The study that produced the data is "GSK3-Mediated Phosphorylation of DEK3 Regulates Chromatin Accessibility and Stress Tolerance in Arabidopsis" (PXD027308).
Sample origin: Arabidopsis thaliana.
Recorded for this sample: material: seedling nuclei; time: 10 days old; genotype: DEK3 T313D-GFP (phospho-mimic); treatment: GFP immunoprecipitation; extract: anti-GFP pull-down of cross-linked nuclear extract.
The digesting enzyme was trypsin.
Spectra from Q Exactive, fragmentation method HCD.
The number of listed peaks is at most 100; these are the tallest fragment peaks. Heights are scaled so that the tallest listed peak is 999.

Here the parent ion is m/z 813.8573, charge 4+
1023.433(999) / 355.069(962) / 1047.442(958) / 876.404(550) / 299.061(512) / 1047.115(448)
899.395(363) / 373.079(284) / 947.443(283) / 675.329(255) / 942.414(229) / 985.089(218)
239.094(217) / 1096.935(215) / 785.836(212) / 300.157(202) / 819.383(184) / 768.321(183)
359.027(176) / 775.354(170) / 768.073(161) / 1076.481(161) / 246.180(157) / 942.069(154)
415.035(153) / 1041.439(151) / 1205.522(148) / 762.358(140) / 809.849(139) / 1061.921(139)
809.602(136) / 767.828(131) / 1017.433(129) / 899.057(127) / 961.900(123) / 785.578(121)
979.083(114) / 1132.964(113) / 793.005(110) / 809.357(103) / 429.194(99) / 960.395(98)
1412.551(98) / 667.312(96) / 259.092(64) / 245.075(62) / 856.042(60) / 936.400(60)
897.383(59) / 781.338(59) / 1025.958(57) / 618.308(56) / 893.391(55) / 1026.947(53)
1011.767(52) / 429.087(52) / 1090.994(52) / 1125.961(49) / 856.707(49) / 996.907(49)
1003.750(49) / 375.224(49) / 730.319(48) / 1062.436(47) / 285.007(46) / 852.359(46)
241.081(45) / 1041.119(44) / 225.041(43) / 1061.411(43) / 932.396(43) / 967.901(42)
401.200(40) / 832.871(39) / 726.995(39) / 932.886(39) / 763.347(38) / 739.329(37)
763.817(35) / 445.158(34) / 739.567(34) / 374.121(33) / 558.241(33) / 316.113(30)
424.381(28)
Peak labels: y2 +VK at 246.180 | y3 +E at 375.224 | y6 +GGE at 618.308 | y7 +G at 675.329 | y8 +S at 762.358 | y9 +G at 819.383 | y10 +G at 876.404 | y11 +A at 947.443 | y12 +E at 1076.481 | y13 +E at 1205.522 | y14^2 +K at 667.312 | y16^2 +SE at 775.354 | y17^2 +D at 832.871 | y18^2 +E at 897.383 | y19^2 +E at 961.900 | y20^2 +K at 1025.958 | y21^3 +K at 726.995 | y24^3 +EEE at 856.042 | y25^3 +E at 899.057 | y26^3 +E at 942.069 | y27^3 +E at 985.089 | y28^3 +D at 1023.433 | y28^4 at 767.828 | y29^3 +A at 1047.115 | y29^4 at 785.578 | b3 +LAD at 300.157 | b4 +E at 429.194 | b5 +E at 558.241 | b12^2 at 730.319 | b14^2 +ED at 852.359 | b16^2 +SE at 960.395 | b20^3 at 793.005 | y20-NH3^2 at 1017.433 | b13-H2O^2 at 785.836 | a4 at 401.200 | parent-H2O^4 at 809.357 | parent-NH3^4 at 809.602 | EE-H2O internal at 241.081 | DE internal at 245.075 | EE internal at 259.092 | ADE internal at 316.113 | DEE internal at 374.121 | ADEE internal at 445.158 | y28^4 13C at 768.073 | y28^4 13C2 at 768.321 | parent-NH3^4 13C at 809.849 | y25^3 13C at 899.395 | y29^3 13C at 1047.442
Peptide: LADEEEEEEKKEEDSEKEEAGGSGGGEEVK, probability 99%
Modifications: none | Monoisotopic mass: 3251.3961 Da | Precursor error: +1.2 ppm | Intensity explained: 65% | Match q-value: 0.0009 | Observed mass: 3251.400 Da